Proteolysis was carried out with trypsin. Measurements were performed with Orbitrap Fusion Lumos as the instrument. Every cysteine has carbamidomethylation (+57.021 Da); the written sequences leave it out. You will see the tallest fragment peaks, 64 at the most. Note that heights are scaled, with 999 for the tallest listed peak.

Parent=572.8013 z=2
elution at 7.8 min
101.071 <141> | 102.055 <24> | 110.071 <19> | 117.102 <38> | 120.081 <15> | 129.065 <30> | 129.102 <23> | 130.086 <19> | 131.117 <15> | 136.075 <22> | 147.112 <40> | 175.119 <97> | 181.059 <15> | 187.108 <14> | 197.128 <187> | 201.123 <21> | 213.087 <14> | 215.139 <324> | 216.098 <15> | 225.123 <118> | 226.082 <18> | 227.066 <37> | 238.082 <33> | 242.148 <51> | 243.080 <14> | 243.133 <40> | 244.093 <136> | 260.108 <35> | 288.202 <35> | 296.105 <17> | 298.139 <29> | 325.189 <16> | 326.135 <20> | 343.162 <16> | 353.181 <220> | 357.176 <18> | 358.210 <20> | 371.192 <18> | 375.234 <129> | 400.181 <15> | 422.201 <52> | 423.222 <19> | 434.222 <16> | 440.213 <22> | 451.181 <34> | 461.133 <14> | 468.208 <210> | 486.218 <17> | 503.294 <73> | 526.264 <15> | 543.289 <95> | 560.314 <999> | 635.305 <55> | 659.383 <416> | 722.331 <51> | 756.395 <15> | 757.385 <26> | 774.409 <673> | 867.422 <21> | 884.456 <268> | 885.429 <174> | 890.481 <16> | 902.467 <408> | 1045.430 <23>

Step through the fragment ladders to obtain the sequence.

The precursor ion at m/z 572.8013 carries charge 2+, so its neutral mass is 1143.588 Da.

For the y series, read from the C-terminus and start from water plus a proton (19.018):
y1 175.119: +156.101 = R
y2 288.202: +113.083 = L/I
y3 375.234: +87.032 = S
y4 503.294: +128.060 = Q
y5 560.314: +57.020 = G
y6 659.383: +99.069 = V
y7 774.409: +115.026 = D
y8 902.467: +128.058 = Q
Taking the last y ion from MH+ leaves 242.13 = maybe E + L/I, or K + N; order not shown

b ions, from the N-terminus, starting at a proton (1.007):
b2 243.133: +242.126 = maybe E + L/I, or K + N; order not shown
b3 371.192: +128.059 = Q
b4 486.218: +115.026 = D

Partial sequence: [242.126 Da]QDVGQSLR. Any L could be I.

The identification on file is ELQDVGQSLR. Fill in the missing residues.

242.126 = EL (calculated 242.127)
The peptide's calculated mass is 1143.588 Da.

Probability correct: 99%
Identified fragments: imm Q (101.071) | a1 (102.055) | y1 (175.119) | internal-SL (201.123) | a2 (215.139) | internal-QS (216.098) | b2-H2O (225.123) | internal-LQ (242.148) | b2 (243.133) | internal-QD (244.093) | y2 (288.202) | internal-QDV (343.162) | b3-H2O (353.181) | internal-LQD (357.176) | y3-NH3 (358.210) | b3 (371.192) | y3 (375.234) | internal-QDVG (400.181) | b4-H2O (468.208) | b4 (486.218) | y4 (503.294) | y5-NH3 (543.289) | y5 (560.314) | y6 (659.383) | y7-H2O (756.395) | y7-NH3 (757.385) | y7 (774.409) | y8-H2O (884.456) | y8 (902.467)